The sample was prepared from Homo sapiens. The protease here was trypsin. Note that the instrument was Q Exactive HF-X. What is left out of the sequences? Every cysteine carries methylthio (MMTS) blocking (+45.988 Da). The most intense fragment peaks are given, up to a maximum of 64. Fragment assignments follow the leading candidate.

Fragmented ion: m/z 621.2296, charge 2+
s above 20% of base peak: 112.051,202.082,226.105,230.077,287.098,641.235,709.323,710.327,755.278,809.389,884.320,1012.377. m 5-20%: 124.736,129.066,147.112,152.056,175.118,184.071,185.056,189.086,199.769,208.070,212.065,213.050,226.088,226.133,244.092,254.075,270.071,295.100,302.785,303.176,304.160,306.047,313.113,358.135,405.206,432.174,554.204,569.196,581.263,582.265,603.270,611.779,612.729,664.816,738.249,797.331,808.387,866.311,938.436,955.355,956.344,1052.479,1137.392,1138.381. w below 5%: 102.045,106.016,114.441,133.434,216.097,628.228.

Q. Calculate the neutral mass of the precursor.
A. The neutral mass is 1240.445 Da, from (m/z − 1.00728) × 2.

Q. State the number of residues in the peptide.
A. It has 11 residues.

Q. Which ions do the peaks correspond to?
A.
175.118  y_1+
304.160  y_2+
405.206  y_3+
554.204  y_4+
641.235  y_5+
755.278  y_6+
884.320  y_7+
955.355  y_8+
1012.377  y_9+
230.077  b_2+
287.098  b_3+
358.135  b_4+
738.249  y_6-NH3+
866.311  y_7-H2O+
212.065  b_2-H2O+
213.050  b_2-NH3+
270.071  b_3-NH3+
202.082  a_2+
129.066  internal-GA
216.097  internal-EN-CO
244.092  internal-EN

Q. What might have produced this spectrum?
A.
- NDGAENSCTER (prob. 0.99)

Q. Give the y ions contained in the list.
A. y1, y2, y3, y4, y5, y6, y7, y8 and y9.

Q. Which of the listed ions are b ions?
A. b2, b3 and b4.

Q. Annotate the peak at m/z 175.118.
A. Assignment for m/z 175.118: y_1+, i.e. the last residue (R), charge 1+.

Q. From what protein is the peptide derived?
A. General transcription factor 3C polypeptide 5 (GTF3C5, Q9Y5Q8), residues 425 to 435.